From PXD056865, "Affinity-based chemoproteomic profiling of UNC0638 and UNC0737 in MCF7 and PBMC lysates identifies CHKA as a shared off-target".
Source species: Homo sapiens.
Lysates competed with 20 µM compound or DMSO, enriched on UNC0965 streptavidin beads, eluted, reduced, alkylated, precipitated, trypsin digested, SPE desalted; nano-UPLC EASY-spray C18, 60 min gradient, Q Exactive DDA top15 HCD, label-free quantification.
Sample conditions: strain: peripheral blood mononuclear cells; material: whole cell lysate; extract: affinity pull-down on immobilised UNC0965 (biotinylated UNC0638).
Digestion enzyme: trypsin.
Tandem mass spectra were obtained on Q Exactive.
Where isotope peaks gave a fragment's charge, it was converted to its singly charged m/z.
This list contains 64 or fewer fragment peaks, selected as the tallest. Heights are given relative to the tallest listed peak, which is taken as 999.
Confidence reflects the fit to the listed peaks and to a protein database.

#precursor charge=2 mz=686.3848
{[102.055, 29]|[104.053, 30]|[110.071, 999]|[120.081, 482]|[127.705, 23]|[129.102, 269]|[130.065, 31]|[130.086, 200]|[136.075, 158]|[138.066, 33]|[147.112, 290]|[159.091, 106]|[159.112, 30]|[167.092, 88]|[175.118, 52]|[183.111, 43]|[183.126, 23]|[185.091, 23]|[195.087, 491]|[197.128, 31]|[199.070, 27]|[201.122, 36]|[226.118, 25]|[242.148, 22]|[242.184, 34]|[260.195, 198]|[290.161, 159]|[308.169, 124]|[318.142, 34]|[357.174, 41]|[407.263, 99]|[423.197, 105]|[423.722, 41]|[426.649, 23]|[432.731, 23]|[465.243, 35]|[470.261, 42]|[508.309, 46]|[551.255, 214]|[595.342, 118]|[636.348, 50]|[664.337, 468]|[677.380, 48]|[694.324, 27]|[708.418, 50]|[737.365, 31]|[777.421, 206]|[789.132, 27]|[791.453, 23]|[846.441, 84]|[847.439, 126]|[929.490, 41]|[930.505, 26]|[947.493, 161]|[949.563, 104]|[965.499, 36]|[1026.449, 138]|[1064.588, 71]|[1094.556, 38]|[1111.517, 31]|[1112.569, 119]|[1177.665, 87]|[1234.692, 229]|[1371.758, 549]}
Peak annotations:
y1 +K 147.11
y2 +L 260.20
y3 +F 407.26
y4 +T 508.31
y5 +S 595.34
y6 +I 708.42
y9 +GAI 949.56
y10 +D 1064.59
y11 +L 1177.67
y12 +G 1234.69
b2 +HG 195.09
b3 +L 308.17
b4 +D 423.20
b6 +GA 551.26
b7 +I 664.34
b8 +I 777.42
b9 2+ +S 432.73
b10 +T 965.50
b11 +F 1112.57
y1-H2O 129.10
y1-NH3 130.09
y2-H2O 242.18
b3-H2O 290.16
b9-H2O 846.44
b9-H2O 2+ 423.72
b10-H2O 947.49
b11-H2O 1094.56
a2 167.09
precursor-H2O 2+ 677.38
precursor 1371.76
int IS-H2O 183.11
int IS 201.12
int GAI 242.15
int LDGA 357.17
imm. H 110.07
imm. F 120.08
Call: HGLDGAIISTFLK
Match probability: 99%
Monoisotopic mass: 1370.7558 Da | Precursor mass error: -0.5 ppm | Share of listed intensity explained: 83% | From protein: NACHT, LRR and PYD domains-containing protein 1 (NLRP1, Q9C000)